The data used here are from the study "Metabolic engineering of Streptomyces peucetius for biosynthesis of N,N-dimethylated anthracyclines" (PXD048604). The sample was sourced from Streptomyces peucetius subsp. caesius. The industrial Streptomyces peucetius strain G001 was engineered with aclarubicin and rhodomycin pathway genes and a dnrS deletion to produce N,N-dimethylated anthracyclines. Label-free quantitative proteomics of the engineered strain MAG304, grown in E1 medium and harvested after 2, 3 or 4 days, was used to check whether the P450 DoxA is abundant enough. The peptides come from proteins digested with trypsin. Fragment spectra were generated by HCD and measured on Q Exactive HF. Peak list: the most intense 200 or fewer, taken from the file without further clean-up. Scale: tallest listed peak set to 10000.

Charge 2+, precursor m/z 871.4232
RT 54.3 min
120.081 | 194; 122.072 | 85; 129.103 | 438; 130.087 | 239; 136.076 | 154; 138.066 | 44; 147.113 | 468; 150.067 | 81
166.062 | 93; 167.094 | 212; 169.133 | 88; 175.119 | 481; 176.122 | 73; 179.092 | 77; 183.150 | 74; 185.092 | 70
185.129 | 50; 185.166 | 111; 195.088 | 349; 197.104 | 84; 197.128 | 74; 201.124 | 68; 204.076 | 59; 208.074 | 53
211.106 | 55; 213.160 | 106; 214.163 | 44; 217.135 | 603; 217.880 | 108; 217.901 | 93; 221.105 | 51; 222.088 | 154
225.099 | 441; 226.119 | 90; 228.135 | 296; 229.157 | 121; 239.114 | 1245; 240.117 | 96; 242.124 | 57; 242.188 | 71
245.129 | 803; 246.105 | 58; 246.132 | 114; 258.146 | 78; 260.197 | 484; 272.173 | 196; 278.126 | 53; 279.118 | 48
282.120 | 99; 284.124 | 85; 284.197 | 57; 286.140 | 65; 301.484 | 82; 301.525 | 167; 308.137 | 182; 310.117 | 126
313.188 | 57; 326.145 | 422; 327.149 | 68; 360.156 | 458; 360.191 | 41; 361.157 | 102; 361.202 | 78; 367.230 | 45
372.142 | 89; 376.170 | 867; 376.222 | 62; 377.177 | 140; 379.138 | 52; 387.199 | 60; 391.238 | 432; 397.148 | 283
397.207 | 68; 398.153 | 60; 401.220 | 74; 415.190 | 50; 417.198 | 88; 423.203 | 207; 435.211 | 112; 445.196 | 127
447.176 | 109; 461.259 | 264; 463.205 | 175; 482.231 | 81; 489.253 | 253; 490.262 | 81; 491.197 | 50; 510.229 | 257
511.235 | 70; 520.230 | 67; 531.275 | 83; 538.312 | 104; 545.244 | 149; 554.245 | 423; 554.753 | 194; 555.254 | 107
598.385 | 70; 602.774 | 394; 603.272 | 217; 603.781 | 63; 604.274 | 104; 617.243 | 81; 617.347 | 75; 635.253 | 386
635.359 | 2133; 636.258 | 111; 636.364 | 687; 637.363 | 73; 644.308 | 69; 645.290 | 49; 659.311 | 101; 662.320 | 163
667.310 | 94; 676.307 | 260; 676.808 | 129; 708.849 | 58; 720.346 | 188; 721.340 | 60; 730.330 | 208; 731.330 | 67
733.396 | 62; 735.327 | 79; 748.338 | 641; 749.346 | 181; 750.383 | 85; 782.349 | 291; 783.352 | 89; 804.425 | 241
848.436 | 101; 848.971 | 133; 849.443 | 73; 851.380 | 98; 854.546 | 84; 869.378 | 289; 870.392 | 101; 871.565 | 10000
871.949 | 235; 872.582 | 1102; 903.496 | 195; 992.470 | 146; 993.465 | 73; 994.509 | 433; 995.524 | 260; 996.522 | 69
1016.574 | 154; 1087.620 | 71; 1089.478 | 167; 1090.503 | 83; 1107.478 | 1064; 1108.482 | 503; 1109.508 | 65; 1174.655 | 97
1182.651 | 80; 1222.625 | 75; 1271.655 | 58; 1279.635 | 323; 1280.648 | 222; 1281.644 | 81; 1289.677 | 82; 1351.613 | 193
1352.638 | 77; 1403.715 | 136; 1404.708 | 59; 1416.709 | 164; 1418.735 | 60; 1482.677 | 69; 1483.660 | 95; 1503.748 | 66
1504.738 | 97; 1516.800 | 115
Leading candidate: THSHGDLPFDPFMIK
Probability correct: 0.99
Other contenders: -
Formula: C80H116N20O22S
Monoisotopic mass: 1740.8294 Da
Mass error: +1.4 ppm
Explained intensity: 49%
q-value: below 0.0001
From protein: DUF6421 family protein (OGH68_04270, A0ABY6I411)
Position in protein: 256-270
Organism: Streptomyces peucetius
Order not shown by the fragments: T1-H2
Labelled peaks:
* 635.359 = y5
* 239.114 = b2
* 1107.478 = b10
* 376.170 = internal PFM
* 245.129 = internal PF
* 636.364 = y5 M+1
* 748.338 = b7
* 217.135 = internal PF-CO
* 1108.482 = b10 M+1
* 260.197 = y2
* 147.113 = y1
* 360.156 = internal PFD
* 225.099 = internal HS
* 129.103 = y1-H2O
* 994.509 = y8
* 391.238 = y3
* 554.245 = b10++
* 326.145 = b3
* 602.774 = b11++
* 635.253 = b6
* 195.088 = internal HG
* 1279.635 = y11
* 397.148 = internal SHGD
* 676.307 = b12++
* 489.253 = y8-NH3++
* 130.087 = y1-NH3
* 1280.648 = y11 M+1
* 603.272 = b11++ M+1
* 167.094 = internal HG-CO
* 730.330 = b7-H2O
* 423.203 = b8++
* 120.081 = Imm-F
* 1351.613 = b12
* 720.346 = a7
* 308.137 = b3-H2O
* 749.346 = b7 M+1
* 463.205 = b4
* 1089.478 = b10-H2O
* 1416.709 = y12
* 545.244 = b10-H2O++
* 992.470 = b9
* 377.177 = internal PFM M+1
* 676.808 = b12++ M+1
* 445.196 = b4-H2O
* 310.117 = internal HGD
* 246.132 = internal PF M+1
* 435.211 = a4
* 636.258 = b6 M+1
* 538.312 = y4
* 604.274 = internal PFDPF
* 361.157 = internal PFD M+1
* 282.120 = internal SHG
* 1504.738 = y13 M+1
* 240.117 = b2 M+1
* 667.310 = b12-H2O++
* 750.383 = y6
* 197.104 = internal HS-CO
* 617.243 = b6-H2O
* 1281.644 = y11 M+2
* 1222.625 = y10
* 637.363 = y5 M+2
* 993.465 = b9 M+1
* 242.188 = y2-H2O
* 327.149 = b3 M+1
* 731.330 = b7-H2O M+1
* 520.230 = b5
* 1503.748 = y13
* 286.140 = internal GDL
* 398.153 = internal SHGD M+1
* 708.849 = y12++
* 221.105 = b2-H2O
* 491.197 = internal DPFM
* 279.118 = internal FM